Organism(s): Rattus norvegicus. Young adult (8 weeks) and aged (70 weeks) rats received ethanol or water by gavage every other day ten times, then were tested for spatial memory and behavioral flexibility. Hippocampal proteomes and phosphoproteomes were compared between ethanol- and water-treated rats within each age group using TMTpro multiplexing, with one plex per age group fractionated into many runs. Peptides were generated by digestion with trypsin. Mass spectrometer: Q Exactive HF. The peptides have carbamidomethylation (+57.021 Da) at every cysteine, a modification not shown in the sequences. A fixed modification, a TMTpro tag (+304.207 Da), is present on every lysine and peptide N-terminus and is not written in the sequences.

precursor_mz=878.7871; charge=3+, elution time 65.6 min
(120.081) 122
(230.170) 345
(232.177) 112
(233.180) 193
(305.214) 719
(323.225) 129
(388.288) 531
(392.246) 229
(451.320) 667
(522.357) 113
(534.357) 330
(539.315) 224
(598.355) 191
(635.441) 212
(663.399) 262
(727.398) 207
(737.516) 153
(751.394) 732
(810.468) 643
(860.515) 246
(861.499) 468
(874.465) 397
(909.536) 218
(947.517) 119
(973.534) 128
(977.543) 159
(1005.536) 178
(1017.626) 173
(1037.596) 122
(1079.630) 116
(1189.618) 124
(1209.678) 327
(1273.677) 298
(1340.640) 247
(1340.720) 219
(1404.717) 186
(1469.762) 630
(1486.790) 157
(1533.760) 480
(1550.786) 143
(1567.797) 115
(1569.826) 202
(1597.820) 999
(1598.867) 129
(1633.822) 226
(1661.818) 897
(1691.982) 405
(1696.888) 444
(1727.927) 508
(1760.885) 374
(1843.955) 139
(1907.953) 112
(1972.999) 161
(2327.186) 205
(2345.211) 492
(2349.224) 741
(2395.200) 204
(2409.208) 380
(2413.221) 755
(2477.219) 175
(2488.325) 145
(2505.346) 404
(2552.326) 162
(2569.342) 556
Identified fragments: 120.08 is immonium F, 305.21 is cleaved tag, 451.32 is y1+, 534.36 is y2-CH4SO+, 598.36 is y2+, 663.40 is y3-CH4SO+, 727.40 is y3+, 737.52 is b1+, 810.47 is y4-CH4SO+, 874.47 is y4+, 909.54 is y5-CH4SO+, 973.53 is y5+, 1037.60 is y6-CH4SO+, 1209.68 is b5-CH4SO+, 1273.68 is b5+, 1340.72 is b6-CH4SO+, 1404.72 is b6+, 1469.76 is b7-CH4SO+, 1533.76 is b7+, 1597.82 is b8-CH4SO+, 1633.82 is a8+, 1661.82 is b8+, 1696.89 is b9-CH4SO+, 1760.89 is b9+, 1843.96 is b10-CH4SO+, 1907.95 is b10+, 1973.00 is b11-CH4SO+
Likeliest peptide: KMEM[Oxidation]EMEQVFEM[Oxidation]K
Certainty: 55%
Next best: KM[Oxidation]EMEMEQVFEM[Oxidation]K, probability 40%